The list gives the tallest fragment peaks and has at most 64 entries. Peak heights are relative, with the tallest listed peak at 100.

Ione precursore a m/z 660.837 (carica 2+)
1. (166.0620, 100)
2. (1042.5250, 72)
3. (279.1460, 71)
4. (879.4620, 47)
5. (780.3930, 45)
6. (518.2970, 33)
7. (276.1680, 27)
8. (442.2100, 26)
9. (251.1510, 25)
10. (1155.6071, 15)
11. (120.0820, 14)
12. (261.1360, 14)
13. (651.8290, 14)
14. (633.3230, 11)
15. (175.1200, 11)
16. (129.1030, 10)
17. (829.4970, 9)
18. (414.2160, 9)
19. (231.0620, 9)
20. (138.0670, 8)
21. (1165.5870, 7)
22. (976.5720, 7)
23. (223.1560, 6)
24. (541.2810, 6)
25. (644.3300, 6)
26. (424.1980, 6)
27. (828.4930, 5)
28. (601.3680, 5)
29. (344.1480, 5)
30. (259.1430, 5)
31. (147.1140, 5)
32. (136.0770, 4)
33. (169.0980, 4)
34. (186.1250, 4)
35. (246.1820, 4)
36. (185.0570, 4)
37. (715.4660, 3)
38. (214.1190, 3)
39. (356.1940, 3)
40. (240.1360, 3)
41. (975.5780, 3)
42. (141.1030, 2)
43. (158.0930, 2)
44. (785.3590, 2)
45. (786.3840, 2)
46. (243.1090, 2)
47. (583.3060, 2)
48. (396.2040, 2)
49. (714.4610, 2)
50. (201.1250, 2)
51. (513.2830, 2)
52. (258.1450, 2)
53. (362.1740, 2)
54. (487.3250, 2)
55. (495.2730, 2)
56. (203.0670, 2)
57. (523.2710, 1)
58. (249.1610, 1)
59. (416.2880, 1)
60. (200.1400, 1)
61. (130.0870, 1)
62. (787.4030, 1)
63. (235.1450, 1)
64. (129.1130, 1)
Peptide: (fo)-HLYVFDLETR
Match confidence: fairly high
Formula: C61H89N15O18
Theoretical neutral mass: 1319.6510 Da
Matched intensity: 81%
Order taken from the database: L7-E8
Fragment annotation:
1. (166.0620, 100) <b1>
2. (1042.5250, 72) <y8>
3. (279.1460, 71) <b2>
4. (879.4620, 47) <y7>
5. (780.3930, 45) <y6>
6. (518.2970, 33) <y4>
7. (276.1680, 27) <y2>
8. (442.2100, 26) <b3>
9. (251.1510, 25) <a2>
10. (1155.6071, 15) <y9>
11. (120.0820, 14) <imm F>
12. (261.1360, 14) <b2-H2O>
13. (651.8290, 14) <parent-H2O²⁺>
14. (633.3230, 11) <y5>
15. (175.1200, 11) <y1>
16. (129.1030, 10) <n/a>
17. (829.4970, 9) <n/a>
18. (414.2160, 9) <a3>
19. (231.0620, 9) <n/a>
20. (138.0670, 8) <a1>
21. (1165.5870, 7) <n/a>
22. (976.5720, 7) <n/a>
23. (223.1560, 6) <n/a>
24. (541.2810, 6) <b4>
25. (644.3300, 6) <n/a>
26. (424.1980, 6) <b3-H2O>
27. (828.4930, 5) <n/a>
28. (601.3680, 5) <n/a>
29. (344.1480, 5) <n/a>
30. (259.1430, 5) <y2-NH3>
31. (147.1140, 5) <n/a>
32. (136.0770, 4) <imm Y>
33. (169.0980, 4) <n/a>
34. (186.1250, 4) <n/a>
35. (246.1820, 4) <n/a>
36. (185.0570, 4) <n/a>
37. (715.4660, 3) <n/a>
38. (214.1190, 3) <n/a>
39. (356.1940, 3) <n/a>
40. (240.1360, 3) <n/a>
41. (975.5780, 3) <n/a>
42. (141.1030, 2) <n/a>
43. (158.0930, 2) <y1-NH3>
44. (785.3590, 2) <b6-H2O>
45. (786.3840, 2) <n/a>
46. (243.1090, 2) <n/a>
47. (583.3060, 2) <n/a>
48. (396.2040, 2) <n/a>
49. (714.4610, 2) <n/a>
50. (201.1250, 2) <n/a>
51. (513.2830, 2) <a4>
52. (258.1450, 2) <n/a>
53. (362.1740, 2) <internal VFD>
54. (487.3250, 2) <n/a>
55. (495.2730, 2) <n/a>
56. (203.0670, 2) <n/a>
57. (523.2710, 1) <b4-H2O>
58. (249.1610, 1) <n/a>
59. (416.2880, 1) <n/a>
60. (200.1400, 1) <n/a>
61. (130.0870, 1) <n/a>
62. (787.4030, 1) <n/a>
63. (235.1450, 1) <n/a>
64. (129.1130, 1) <imm R>

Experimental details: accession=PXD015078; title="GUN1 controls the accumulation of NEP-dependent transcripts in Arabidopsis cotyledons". The sample analysed here came from Arabidopsis thaliana. Experimental condition: strain: Col-0; genotype: wild type; material: seedlings (cotyledons); treatment: lincomycin; time: 6 days after sowing; extract: soluble protein fraction. The peptides come from proteins digested with trypsin. Instrument used: Q Exactive.